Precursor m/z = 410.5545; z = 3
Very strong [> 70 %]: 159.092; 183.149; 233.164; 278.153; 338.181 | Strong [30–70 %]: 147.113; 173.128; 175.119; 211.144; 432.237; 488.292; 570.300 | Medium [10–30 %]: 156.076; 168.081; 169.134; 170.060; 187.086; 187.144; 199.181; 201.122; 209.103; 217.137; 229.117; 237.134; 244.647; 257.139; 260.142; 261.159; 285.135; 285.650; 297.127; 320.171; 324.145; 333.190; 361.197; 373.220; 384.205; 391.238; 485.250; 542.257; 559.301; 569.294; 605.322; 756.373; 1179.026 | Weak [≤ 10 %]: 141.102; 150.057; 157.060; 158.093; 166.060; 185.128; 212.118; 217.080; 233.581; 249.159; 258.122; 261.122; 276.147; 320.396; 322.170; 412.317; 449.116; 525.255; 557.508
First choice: TVHFWAPIMK (prob. 99%)
Calculated mass: 1228.6427 Da; Precursor mass error: -0.8 ppm; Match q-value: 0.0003; Source protein: Mitochondrial pyruvate carrier (MMYC01_203970, A0A175W8F7); Location: 53-62; Protein's organism: Madurella mycetomatis; Neutral mass: 1228.642 Da; Stretches of unproven order: T1-V2, W5-A6
What each peak is: y1 at 147.113, Imm-W at 159.092, a2 at 173.128, b2 at 201.122, y4 2+ at 244.647, y2-H2O at 260.142, y2-NH3 at 261.122, y2 at 278.153, b3-H2O at 320.171, b3 at 338.181, int(VHF) at 384.205, y3 at 391.238, b4 at 485.250, y4 at 488.292

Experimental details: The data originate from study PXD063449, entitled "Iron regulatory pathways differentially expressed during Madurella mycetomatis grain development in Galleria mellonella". The material is from Madurella mycetomatis. The sample: strain: MM55; material: mycelia; treatment: iron limitation; time: 7 days; medium: iron-deplete yeast nitrogen base with glucose and glutamine, pH 6.5; extract: SDS lysate, FASP tryptic digest. The digestion used trypsin. The instrument was Q Exactive, and the fragmentation method was HCD.